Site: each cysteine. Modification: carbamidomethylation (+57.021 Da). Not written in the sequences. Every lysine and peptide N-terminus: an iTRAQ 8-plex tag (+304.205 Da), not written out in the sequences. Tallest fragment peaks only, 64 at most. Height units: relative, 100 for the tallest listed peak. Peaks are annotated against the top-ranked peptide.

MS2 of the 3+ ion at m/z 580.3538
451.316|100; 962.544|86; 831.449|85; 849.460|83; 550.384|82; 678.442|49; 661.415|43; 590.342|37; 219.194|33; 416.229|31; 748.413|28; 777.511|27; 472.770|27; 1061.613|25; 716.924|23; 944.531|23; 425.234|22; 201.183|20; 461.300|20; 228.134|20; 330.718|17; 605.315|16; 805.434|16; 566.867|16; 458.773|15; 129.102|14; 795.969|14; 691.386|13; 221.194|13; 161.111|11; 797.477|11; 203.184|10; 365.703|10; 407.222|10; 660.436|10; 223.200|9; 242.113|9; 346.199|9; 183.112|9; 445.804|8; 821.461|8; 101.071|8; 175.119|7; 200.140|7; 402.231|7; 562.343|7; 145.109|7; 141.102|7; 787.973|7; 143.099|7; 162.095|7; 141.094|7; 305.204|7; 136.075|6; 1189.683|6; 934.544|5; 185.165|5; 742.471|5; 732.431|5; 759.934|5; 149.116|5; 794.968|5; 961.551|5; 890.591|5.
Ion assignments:
y1: 451.316
y2: 550.384
y3: 678.442
y4: 777.511
y5: 890.591
y5++: 445.804
b2: 461.300
b3: 590.342
b4: 691.386
b5: 748.413
b6: 849.460
b7: 962.544
b8: 1061.613
y3-H2O: 660.436
y3-NH3: 661.415
b6-H2O: 831.449
b7-H2O: 944.531
a3: 562.343
a6: 821.461
a7: 934.544
internal VQ-CO: 200.140
internal VQ: 228.134
immonium Q: 101.071
Leading candidate: GVETGTLVQVK
Reliability: almost certain
PTMs: only the fixed ones | Matched intensity: 62% | Cleavages seen: 9 of 10 | Order not shown by the fragments: G1-V2

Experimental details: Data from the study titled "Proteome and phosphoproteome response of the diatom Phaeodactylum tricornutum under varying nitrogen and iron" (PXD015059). The sample comes from Phaeodactylum tricornutum. Sample conditions: material: cells; fraction: fraction 4. For these measurements the instrument was LTQ Orbitrap Velos.